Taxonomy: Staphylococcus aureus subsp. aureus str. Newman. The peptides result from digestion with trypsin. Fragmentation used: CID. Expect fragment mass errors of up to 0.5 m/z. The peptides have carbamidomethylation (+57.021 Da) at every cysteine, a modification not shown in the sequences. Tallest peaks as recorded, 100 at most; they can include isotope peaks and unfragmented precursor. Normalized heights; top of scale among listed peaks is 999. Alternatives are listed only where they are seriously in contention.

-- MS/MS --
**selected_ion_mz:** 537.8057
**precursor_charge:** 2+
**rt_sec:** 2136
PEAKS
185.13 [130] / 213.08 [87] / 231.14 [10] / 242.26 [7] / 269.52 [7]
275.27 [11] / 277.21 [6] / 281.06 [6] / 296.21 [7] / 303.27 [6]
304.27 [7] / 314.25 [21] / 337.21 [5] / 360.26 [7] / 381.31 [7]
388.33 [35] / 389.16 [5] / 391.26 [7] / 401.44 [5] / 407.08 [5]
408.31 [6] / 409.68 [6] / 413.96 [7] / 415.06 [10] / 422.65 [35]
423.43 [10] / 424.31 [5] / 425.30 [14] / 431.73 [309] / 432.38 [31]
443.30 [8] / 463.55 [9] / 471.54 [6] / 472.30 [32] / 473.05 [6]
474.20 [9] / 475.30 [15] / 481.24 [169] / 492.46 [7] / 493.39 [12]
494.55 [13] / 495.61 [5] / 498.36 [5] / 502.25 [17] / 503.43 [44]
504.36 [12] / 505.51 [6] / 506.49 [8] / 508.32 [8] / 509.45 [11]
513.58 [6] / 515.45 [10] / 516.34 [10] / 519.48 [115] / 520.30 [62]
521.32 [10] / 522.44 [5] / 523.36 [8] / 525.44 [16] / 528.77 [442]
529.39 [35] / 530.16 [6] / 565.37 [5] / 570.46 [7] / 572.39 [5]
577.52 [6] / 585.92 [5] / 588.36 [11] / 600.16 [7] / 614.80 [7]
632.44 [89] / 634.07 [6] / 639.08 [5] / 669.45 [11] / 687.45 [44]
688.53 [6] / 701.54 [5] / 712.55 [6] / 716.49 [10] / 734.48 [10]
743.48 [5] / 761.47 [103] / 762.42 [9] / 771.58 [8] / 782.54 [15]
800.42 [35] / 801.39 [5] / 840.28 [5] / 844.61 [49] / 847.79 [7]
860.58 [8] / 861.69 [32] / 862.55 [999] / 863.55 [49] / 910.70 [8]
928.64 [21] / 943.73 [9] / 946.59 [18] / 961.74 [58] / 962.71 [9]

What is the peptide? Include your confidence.
IVTEEDLKK
Est. probability: 99%
Other possibilities: none

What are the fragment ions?
862.55 (y7); 528.77 (parent-H2O++); 431.73 (y7++); 481.24 (y8++); 185.13 (a2); 761.47 (y6); 632.44 (y5); 213.08 (b2); 961.74 (y8); 863.55 (y7 13C); 844.61 (y7-H2O); 503.43 (y4); 687.45 (b6); 388.33 (y3); 800.42 (b7); 472.30 (y8-H2O++); 314.25 (b3); 928.64 (b8); 504.36 (y4 13C); 762.42 (y6 13C); 962.71 (y8 13C); 688.53 (b6 13C); 801.39 (b7 13C); 389.16 (y3 13C)

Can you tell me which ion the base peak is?
m/z 862.55 is due to y7, that is, the last 7 residues (TEEDLKK), charge 1+.